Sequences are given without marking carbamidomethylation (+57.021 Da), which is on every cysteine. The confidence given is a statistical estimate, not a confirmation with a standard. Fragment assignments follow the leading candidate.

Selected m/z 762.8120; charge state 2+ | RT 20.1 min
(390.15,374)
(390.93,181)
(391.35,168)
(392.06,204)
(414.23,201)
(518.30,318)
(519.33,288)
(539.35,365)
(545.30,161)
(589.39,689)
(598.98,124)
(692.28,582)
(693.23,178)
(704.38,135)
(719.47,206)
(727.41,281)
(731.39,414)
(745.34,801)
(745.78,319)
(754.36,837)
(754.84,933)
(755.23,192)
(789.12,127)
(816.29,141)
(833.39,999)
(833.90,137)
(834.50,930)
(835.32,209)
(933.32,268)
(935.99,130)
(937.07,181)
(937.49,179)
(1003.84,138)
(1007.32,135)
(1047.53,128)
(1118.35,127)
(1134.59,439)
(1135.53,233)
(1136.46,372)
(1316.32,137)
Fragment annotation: 390.15 [y4]; 518.30 [y5 +Q]; 589.39 [y6 +A]; 833.39 [y8 +DE]; 392.06 [b3 +M(+15.99)DE]; 692.28 [b6 +SNV]; 1007.32 [b9 +DEA]; 816.29 [y8-NH3]; 1118.35 [b10-NH3]; 693.23 [b6 13C]
Best hit: M(+15.99)DESNVDEAQGGTR
Estimated confidence: strong, 90%
Modified residues: oxidation on M1; Calculated monoisotopic mass: 1523.6158 Da; Mass error: -4.2 ppm; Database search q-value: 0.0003; Taxon: Prymnesium parvum; Observed mass: 1523.609 Da; Order not fixed by the main ion series: M1-E3, S4-V6, D7-E8, G11-R14

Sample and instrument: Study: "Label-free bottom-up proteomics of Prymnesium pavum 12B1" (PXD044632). The sample is from Prymnesium parvum. Sample conditions: strain: 12B1; material: lyophilized cell pellet; extract: tryptic peptides (urea/SDS lysate). The protease used was trypsin. Spectra from Orbitrap Fusion, fragmentation method CID. Fragment m/z values are accurate only to about 0.5.